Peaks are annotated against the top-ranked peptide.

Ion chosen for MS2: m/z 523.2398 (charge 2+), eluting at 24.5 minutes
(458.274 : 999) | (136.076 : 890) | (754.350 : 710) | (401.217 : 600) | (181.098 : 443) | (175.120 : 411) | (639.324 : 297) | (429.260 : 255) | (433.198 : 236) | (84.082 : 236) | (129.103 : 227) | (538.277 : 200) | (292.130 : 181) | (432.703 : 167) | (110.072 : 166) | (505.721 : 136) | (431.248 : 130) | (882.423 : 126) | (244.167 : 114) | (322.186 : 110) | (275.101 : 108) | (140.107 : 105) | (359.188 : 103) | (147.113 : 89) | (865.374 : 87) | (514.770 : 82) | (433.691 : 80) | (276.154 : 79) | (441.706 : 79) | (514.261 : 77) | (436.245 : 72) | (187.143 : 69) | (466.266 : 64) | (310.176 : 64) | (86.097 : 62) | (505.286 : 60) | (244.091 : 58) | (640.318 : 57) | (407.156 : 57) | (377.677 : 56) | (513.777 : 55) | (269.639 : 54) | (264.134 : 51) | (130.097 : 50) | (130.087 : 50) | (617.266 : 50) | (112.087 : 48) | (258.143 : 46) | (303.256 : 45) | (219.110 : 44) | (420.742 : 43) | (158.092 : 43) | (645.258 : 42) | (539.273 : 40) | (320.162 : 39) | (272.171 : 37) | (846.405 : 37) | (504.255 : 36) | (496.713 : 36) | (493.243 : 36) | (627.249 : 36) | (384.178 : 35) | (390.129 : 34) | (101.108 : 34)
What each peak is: y1 +R 175.120, y3 +PE 401.217, y4 +H 538.277, y4(2+) 269.639, y5 +T 639.324, y5(2+) 320.162, y6 +D 754.350, y6(2+) 377.677, y7 +Q 882.423, y7(2+) 441.706, b2 +YQ 292.130, b3 +D 407.156, b5 +TH 645.258, y1-17 158.092, y7-17 865.374, y7-18(2+) 432.703, y7-17(2+) 433.198, b2-17 275.101, b3-17 390.129, b5-18 627.249, a2 264.134, a5 617.266, immonium H 110.072, immonium R-17 112.087, immonium Y 136.076
Possible peptides:
* YQDTHPER (99%)
PTMs: none
Molecular formula: C44H64N14O16
Intensity explained: 52%
Protein: Mannose-1-phosphate guanylyltransferase regulatory subunit alpha (GMPPA, Q96IJ6)
Species: Homo sapiens
Stretches of unproven order: P6-E7

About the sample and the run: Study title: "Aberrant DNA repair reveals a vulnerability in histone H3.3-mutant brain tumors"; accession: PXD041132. Source organism: Homo sapiens. Sample details: strain: U2OS; material: cells (histone gel bands from total extract). Digested with trypsin. Acquired on Q Exactive HF with HCD.